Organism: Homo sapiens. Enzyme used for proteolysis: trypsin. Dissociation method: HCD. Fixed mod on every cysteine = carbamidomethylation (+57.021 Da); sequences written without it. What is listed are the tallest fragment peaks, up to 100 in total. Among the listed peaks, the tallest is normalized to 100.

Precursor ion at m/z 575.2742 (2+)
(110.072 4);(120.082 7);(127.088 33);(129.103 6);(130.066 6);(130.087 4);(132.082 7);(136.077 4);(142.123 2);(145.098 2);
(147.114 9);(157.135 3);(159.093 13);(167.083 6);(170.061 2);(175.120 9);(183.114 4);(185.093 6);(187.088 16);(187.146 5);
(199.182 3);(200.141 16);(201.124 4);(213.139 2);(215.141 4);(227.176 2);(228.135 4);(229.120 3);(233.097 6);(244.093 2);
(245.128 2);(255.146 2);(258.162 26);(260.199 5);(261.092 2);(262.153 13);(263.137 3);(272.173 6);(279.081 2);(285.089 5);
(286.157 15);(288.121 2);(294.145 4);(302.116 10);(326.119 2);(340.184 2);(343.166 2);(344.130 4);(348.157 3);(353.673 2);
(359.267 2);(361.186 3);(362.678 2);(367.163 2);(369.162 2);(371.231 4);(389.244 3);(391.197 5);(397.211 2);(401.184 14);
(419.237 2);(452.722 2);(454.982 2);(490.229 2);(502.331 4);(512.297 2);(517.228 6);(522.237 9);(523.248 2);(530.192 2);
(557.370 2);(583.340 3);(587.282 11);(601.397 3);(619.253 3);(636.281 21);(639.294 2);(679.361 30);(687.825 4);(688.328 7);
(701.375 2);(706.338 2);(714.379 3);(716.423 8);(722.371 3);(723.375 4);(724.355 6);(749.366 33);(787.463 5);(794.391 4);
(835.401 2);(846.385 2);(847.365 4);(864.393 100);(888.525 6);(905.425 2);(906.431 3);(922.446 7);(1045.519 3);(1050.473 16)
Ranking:
1) VWDLNMESR (near certain, 99%)
PTMs: none; Error: +4.7 ppm; Explained intensity: 50%; Bonds covered: 8 of 8; Protein: Serine/threonine-protein phosphatase 2A 55 kDa regulatory subunit B delta isoform (PPP2R2D, Q66LE6); Position in protein: 316-324; Species: Homo sapiens; Measured neutral mass: 1148.534 Da; Residues the ladder does not order: none
Peak identities: 159.09: Imm-W, 175.12: y1, 200.14: internal LN-CO, 201.12: internal DL-CO, 228.14: internal LN, 229.12: internal DL, 233.10: internal ME-CO, 245.13: y2-NH3, 258.16: a2, 261.09: internal ME, 262.15: y2, 286.16: b2, 302.12: internal WD, 343.17: internal DLN, 391.20: y3, 401.18: b3, 517.23: y8-NH3++, 522.24: y4, 619.25: y5-NH3, 636.28: y5, 749.37: y6, 846.39: y7-H2O, 847.37: y7-NH3, 864.39: y7, 1050.47: y8